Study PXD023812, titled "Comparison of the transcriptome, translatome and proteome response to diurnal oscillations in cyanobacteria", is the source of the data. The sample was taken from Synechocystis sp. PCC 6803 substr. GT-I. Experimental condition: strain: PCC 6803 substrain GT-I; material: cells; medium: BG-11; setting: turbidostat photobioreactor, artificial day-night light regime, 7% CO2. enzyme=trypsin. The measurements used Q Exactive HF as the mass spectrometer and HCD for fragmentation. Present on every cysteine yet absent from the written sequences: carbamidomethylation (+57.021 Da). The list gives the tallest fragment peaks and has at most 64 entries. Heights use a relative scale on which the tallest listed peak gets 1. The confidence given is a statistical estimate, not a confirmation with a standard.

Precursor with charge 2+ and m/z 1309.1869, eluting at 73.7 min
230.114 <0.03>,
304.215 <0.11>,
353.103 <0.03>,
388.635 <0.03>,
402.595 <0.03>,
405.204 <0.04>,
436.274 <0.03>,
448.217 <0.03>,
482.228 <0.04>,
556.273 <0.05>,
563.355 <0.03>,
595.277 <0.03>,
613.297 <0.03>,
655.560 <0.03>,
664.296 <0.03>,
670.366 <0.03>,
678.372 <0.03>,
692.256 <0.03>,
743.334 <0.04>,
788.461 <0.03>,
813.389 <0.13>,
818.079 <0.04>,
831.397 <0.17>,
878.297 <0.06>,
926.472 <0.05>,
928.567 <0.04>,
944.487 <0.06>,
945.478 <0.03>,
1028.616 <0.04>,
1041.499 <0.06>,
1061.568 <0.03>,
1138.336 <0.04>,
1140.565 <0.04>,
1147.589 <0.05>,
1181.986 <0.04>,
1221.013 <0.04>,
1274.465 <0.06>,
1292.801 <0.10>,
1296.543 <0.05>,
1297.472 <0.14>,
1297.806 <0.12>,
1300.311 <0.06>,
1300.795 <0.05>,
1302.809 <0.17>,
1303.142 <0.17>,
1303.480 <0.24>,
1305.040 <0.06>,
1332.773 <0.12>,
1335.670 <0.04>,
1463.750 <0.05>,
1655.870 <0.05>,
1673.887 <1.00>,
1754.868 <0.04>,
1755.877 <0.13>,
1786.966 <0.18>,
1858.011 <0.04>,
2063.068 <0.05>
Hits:
1) ADAQGLGFAIPIQTAQNVAENLFTK, 90%
PTMs: none; Formula: C117H185N31O37; Calculated mass: 2616.3548 Da; Explained intensity: 43%; Backbone bonds with an ion: 7 of 24; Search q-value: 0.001; Species: Synechocystis sp.; Order not shown by the fragments: A1-L6, P11-I12, T14-K25
Fragment assignments:
1335.670	y12
1463.750	y13 +Q
1673.887	y15 +PI
1786.966	y16 +I
1858.011	y17 +A
556.273	b6
613.297	b7 +G
831.397	b9 +FA
944.487	b10 +I
1655.870	y15-H2O
595.277	b7-H2O
743.334	b8-NH3
813.389	b9-H2O
926.472	b10-H2O
230.114	a3